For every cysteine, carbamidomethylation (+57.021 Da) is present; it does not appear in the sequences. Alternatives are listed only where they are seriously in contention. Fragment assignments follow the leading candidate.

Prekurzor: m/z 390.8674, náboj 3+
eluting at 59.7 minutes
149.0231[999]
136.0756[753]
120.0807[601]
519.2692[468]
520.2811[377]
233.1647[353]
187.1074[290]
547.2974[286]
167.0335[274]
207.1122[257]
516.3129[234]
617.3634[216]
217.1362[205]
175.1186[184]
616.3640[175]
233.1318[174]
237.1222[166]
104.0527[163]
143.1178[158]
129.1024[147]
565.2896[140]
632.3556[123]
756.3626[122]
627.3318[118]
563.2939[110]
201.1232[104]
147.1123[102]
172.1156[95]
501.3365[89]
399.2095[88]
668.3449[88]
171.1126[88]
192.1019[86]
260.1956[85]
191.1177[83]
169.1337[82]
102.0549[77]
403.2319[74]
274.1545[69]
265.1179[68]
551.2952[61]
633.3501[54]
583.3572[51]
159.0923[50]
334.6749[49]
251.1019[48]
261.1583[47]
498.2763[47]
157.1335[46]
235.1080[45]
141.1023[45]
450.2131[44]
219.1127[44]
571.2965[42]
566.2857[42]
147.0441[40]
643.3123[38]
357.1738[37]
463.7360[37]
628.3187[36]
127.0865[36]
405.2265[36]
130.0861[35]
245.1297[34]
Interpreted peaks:
| m/z | ion |
|---|---|
| 175.12 | y1 |
| 399.21 | y3 |
| 498.28 | y4 |
| 756.36 | y6 |
| 463.74 | y8++ |
| 520.28 | y9++ |
| 245.13 | b2 |
| 217.14 | a2 |
| 274.15 | a3 |
| 102.05 | imm E |
| 104.05 | imm M |
Plausible peptides:
  MIGLEEVSHR (very strong, 99%)
Mods: none
Chemical formula: C49H83N15O16S
Monoisotopic mass: 1169.5863 Da
Explained intensity: 15%
Bond coverage: 6 of 9
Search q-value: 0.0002
Precursor neutral mass: 1169.580 Da
Order not shown by the fragments: G3-L4, S8-H9

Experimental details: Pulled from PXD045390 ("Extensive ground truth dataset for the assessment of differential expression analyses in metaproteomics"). Enzyme used for proteolysis: trypsin. Fragment spectra were generated by HCD and measured on Orbitrap Exploris 480.